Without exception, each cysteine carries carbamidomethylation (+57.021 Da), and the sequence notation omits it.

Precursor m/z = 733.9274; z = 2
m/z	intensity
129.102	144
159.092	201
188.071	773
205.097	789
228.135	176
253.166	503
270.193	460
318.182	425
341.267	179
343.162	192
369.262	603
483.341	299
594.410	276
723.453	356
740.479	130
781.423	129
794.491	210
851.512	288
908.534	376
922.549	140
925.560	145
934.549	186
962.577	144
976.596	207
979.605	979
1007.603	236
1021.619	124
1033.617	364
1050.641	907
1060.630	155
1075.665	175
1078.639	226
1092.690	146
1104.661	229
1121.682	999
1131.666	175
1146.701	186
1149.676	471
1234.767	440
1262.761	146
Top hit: IRVPKEQGVAALW
Confidence: 99%
Alternative assignments: none
Modified residues: none
Calculated mass: 1465.8405 Da
Precursor mass error: -0.2 ppm
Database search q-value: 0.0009
Precursor neutral mass: 1465.840 Da
What each peak is:
205.10 → y1
318.18 → y2
270.19 → b2
369.26 → b3
594.41 → b5
723.45 → b6
851.51 → b7
908.53 → b8
1007.60 → b9
1078.64 → b10
1149.68 → b11
1262.76 → b12
253.17 → b2-NH3
1060.63 → b10-H2O
1131.67 → b11-H2O
341.27 → a3
979.61 → a9
1050.64 → a10
1121.68 → a11
1234.77 → a12
228.14 → int. GVA
159.09 → W immonium

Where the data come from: Sample from Caenorhabditis elegans. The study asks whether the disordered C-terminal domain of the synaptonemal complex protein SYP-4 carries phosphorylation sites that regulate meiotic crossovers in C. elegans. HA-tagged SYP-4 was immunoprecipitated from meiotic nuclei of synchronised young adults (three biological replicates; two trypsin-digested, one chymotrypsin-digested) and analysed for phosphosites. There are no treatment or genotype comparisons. Conditions of this sample: strain: syp-4::ha(ie29); gfp::cosa-1(meIs8); genotype: HA-tagged SYP-4, GFP-tagged COSA-1; material: meiotic nuclei from germline; time: young adult (48 hours after L1); medium: peptone-enriched nematode growth medium with E. coli OP50; treatment: bait: anti-HA antibody (SYP-4::HA); extract: anti-HA immunoprecipitation, in-gel digestion. The protease used was chymotrypsin.